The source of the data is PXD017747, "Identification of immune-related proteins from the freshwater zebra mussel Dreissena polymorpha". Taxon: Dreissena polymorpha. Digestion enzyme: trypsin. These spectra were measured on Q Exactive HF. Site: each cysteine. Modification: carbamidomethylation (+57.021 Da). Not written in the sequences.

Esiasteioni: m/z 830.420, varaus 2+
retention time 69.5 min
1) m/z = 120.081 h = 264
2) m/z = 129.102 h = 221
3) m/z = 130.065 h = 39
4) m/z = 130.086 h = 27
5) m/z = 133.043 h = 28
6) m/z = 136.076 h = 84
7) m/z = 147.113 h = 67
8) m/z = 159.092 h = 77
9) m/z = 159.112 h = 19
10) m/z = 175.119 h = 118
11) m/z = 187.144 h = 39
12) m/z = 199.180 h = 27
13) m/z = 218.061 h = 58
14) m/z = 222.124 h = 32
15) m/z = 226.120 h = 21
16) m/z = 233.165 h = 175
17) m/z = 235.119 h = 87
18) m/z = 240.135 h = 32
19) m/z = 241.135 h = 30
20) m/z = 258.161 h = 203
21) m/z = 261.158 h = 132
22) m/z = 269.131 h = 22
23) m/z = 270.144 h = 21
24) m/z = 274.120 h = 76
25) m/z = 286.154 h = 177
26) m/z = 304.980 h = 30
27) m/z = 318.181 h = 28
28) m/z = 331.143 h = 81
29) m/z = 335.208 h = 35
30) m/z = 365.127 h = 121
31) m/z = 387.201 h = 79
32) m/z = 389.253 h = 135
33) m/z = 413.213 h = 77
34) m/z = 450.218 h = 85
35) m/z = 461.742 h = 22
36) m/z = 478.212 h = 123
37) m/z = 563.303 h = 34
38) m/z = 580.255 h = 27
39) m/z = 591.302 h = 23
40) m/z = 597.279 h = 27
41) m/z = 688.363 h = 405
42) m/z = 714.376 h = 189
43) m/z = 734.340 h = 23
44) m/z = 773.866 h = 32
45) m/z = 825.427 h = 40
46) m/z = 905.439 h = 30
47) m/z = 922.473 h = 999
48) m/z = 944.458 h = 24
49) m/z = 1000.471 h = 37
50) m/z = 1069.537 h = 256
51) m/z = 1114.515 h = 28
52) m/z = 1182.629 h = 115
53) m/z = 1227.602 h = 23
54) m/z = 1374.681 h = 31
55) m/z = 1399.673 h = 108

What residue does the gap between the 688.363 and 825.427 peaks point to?
They sit 137.064 apart, and that matches histidine (H) (residue mass 137.059).

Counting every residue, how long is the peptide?
14 amino acid residues.

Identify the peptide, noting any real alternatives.
IFGCLFPHPSDITR (prob. 0.99)

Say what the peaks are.
175.12 (y1 +R), 389.25 (y3 +IT), 688.36 (y6 +PSD), 825.43 (y7 +H), 413.21 (y7^2+), 922.47 (y8 +P), 461.74 (y8^2+), 1182.63 (y10 +LF), 1399.67 (y12 +GC), 773.87 (y13^2+ +F), 261.16 (b2 +IF), 318.18 (b3 +G), 478.21 (b4 +C), 591.30 (b5 +L), 1069.54 (b9), 258.16 (y2-18), 905.44 (y8-17), 233.17 (a2), 450.22 (a4), 563.30 (a5), 218.06 (int(GC)), 235.12 (int(PH)), 274.12 (int(CL)), 331.14 (int(GCL)), 365.13 (int(FGC)), 120.08 (immonium F), 133.04 (immonium C(cam))

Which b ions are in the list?
b2, b3, b4, b5 and b9.

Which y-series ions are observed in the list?
y1, y3, y6, y7, y8, y10, y12 and y13.